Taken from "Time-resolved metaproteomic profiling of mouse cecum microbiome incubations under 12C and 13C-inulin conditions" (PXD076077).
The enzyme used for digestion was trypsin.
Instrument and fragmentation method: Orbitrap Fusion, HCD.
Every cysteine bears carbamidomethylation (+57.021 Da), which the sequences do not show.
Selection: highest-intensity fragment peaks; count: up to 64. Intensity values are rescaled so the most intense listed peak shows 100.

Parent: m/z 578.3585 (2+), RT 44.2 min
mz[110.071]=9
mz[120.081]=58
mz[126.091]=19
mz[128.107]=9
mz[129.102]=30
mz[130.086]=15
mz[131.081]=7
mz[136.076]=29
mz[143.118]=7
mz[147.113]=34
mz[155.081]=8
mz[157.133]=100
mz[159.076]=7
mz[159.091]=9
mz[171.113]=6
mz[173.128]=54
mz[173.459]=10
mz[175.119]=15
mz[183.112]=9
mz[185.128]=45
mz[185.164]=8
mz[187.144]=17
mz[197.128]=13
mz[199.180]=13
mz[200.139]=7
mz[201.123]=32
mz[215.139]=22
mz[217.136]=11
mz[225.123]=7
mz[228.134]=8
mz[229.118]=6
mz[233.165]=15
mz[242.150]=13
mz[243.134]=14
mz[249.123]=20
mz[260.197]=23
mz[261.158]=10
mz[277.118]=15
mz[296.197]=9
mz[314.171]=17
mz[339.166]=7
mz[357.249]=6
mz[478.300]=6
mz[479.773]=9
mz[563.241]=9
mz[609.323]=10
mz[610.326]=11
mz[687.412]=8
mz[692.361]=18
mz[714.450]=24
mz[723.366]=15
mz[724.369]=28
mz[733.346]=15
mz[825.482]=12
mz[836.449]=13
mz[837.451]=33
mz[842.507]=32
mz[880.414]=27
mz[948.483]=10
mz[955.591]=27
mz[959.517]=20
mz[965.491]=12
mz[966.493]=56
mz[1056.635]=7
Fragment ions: 147.113 (y1) | 260.197 (y2) | 714.450 (y6) | 842.507 (y7) | 955.591 (y8) | 478.300 (y8 2+) | 1056.635 (y9) | 201.123 (b2) | 129.102 (y1-H2O) | 130.086 (y1-NH3) | 825.482 (y7-NH3) | 183.112 (b2-H2O) | 296.197 (b3-H2O) | 173.128 (a2)
Sequence: VTIQNLQVLK
Estimated probability: 0.99
Formula: C52H94N14O15 | Precursor error: +0.1 ppm | Bond coverage: 6 of 9 | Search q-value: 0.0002 | Neutral mass: 1154.702 Da | Residues the ladder does not order: N5-V8